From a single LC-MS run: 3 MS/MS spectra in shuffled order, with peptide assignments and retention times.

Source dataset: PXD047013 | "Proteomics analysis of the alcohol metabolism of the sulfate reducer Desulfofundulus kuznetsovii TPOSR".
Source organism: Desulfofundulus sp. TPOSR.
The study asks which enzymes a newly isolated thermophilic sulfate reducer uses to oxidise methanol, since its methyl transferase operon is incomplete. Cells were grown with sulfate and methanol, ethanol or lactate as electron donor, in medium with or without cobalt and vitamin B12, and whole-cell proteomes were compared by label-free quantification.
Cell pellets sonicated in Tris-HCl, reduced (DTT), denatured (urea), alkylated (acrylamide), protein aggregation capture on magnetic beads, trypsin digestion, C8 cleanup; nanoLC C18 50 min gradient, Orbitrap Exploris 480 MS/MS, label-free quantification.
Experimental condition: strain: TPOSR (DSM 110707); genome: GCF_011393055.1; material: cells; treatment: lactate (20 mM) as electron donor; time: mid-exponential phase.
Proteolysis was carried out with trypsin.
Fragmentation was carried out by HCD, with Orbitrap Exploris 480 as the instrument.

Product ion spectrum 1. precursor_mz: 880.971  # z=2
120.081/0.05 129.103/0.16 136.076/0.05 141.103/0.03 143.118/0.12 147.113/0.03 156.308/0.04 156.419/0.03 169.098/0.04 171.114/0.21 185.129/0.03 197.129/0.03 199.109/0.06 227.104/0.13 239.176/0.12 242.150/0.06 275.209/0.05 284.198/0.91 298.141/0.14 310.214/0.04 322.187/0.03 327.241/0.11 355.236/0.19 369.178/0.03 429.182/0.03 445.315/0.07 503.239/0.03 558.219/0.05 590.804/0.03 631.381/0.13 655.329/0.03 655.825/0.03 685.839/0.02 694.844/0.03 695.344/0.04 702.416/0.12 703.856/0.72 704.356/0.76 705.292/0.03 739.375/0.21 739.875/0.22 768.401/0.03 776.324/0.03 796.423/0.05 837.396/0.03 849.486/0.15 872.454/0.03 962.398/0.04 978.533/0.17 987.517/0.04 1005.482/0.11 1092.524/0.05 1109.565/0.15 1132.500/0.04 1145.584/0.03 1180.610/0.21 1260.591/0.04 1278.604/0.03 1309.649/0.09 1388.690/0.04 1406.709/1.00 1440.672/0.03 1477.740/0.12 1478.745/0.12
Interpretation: GLLAPEAMEFAGEGLKK (99%)
Ion assignments:
  120.081 immonium F
  129.103 y1-H2O+
  141.103 int. AP-CO
  143.118 a2+
  147.113 y1+
  169.098 int. AP
  171.114 b2+
  185.129 int. LA
  199.109 int. PE-CO
  227.104 int. PE
  275.209 y2+
  284.198 b3+
  298.141 int. APE
  327.241 a4+
  355.236 b4+
  369.178 int. APEA
  429.182 int. PEAM
  445.315 y4+
  590.804 y11++
  631.381 y6+
  655.329 y12++
  655.825 y12++ isotope
  694.844 y13-H2O++
  695.344 y13-NH3++
  702.416 y7+
  703.856 y13++
  704.356 y13++ isotope
  705.292 int. PEAMEF
  739.375 y14++
  739.875 y14++ isotope
  849.486 y8+
  872.454 precursor-NH3++
  978.533 y9+
  1109.565 y10+
  1180.610 y11+
  1309.649 y12+
  1388.690 y13-H2O+
  1406.709 y13+
  1477.740 y14+
  1478.745 y14+ isotope
Eluted at 36.0 min

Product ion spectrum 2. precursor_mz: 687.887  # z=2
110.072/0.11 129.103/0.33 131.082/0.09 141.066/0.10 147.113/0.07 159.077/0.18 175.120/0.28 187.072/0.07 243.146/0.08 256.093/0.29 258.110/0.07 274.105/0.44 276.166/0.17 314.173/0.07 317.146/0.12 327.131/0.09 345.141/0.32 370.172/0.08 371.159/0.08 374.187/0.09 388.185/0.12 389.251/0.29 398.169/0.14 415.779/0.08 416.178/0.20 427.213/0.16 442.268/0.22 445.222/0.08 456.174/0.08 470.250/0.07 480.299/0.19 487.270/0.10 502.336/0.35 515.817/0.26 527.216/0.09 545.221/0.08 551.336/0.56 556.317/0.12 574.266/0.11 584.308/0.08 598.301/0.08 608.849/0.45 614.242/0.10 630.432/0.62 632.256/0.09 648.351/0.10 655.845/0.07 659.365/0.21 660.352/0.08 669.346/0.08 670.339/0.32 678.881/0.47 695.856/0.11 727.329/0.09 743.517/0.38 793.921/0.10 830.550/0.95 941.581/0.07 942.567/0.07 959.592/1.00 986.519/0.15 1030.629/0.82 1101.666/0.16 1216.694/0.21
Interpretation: GTDAAESIKIITR (99%)
Ion assignments:
  131.082 a2+
  141.066 b2-H2O+
  159.077 b2+
  175.120 y1+
  187.072 int. DA
  256.093 b3-H2O+
  258.110 int. DAA
  274.105 b3+
  276.166 y2+
  317.146 a4+
  327.131 b4-H2O+
  345.141 b4+
  388.185 a5+
  389.251 y3+
  398.169 b5-H2O+
  415.779 y7++
  416.178 b5+
  480.299 y8++
  502.336 y4+
  515.817 y9++
  527.216 b6-H2O+
  545.221 b6+
  551.336 y10++
  608.849 y11++
  614.242 b7-H2O+
  630.432 y5+
  632.256 b7+
  678.881 precursor-H2O++
  727.329 b8-H2O+
  743.517 y6+
  830.550 y7+
  941.581 y8-H2O+
  942.567 y8-NH3+
  959.592 y8+
  986.519 b10+
  1030.629 y9+
  1101.666 y10+
  1216.694 y11+
Eluted at 23.2 min

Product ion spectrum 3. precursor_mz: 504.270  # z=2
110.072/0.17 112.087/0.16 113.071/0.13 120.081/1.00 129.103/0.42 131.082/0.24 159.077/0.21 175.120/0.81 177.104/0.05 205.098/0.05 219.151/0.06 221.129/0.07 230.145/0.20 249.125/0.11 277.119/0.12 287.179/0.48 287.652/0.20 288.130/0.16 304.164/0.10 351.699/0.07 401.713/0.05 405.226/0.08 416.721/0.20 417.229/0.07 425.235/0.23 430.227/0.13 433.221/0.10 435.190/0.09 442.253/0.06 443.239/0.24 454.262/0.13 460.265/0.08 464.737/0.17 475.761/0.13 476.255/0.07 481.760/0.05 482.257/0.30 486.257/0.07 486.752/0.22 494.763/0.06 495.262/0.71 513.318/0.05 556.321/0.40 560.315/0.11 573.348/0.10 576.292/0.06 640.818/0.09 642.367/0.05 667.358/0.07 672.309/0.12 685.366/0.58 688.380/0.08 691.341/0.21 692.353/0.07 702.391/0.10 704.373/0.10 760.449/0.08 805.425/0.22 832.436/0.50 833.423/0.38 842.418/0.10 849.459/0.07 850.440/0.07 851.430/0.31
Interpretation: GTFEIRER (99%)
Ion assignments:
  112.087 immonium R-NH3
  120.081 immonium F
  131.082 a2+
  159.077 b2+
  175.120 y1+
  221.129 int. TF-CO
  249.125 int. TF
  277.119 int. FE
  287.179 y4++
  304.164 y2+
  351.699 y5++
  416.721 y6-NH3++
  425.235 y6++
  435.190 b4+
  442.253 y3-H2O+
  443.239 y3-NH3+
  460.265 y3+
  475.761 y7++
  495.262 precursor-H2O++
  556.321 y4-NH3+
  573.348 y4+
  685.366 y5-NH3+
  702.391 y5+
  704.373 b6+
  805.425 a7+
  832.436 y6-NH3+
  833.423 b7+
  849.459 y6+
Eluted at 14.4 min